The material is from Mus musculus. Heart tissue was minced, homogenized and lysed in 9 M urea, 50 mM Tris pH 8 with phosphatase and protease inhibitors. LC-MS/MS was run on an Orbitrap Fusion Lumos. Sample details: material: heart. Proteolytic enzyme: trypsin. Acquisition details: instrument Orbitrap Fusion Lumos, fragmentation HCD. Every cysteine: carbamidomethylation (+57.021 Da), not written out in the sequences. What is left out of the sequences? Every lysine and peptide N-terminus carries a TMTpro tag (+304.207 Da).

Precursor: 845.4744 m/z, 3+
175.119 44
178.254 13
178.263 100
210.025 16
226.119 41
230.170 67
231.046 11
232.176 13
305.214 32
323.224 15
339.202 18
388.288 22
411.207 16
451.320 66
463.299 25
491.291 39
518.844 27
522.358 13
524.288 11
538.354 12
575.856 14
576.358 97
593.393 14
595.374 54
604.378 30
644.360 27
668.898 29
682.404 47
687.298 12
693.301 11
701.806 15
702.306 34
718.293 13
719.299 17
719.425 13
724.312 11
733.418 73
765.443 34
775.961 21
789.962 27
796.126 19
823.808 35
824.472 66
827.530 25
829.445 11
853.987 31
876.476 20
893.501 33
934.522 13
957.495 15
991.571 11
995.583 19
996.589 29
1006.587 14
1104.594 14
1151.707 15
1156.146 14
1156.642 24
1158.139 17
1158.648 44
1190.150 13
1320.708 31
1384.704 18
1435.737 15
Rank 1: WLKNGQEIQM(ox)SGSK - probable, 90%
Mods: oxidation on M10 | Mass error: -5.1 ppm | Explained intensity: 28% | Bond coverage: 10 of 13 | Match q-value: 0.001 | Organism: Mus musculus | Residues whose order the peaks leave open: G5-I8
Peaks accounted for: 451.320 is y1 +K | 538.354 is y2 +S | 595.374 is y3 +G | 682.404 is y4 +S | 829.445 is y5 +M(ox) | 957.495 is y6 +Q | 1384.704 is y10 | 491.291 is b1 +W | 604.378 is b2 +L | 518.844 is b3(2+) +K | 765.443 is y5-64 | 893.501 is y6-64 | 1006.587 is y7-64 | 1320.708 is y10-64 | 463.299 is a1 | 305.214 is whole tag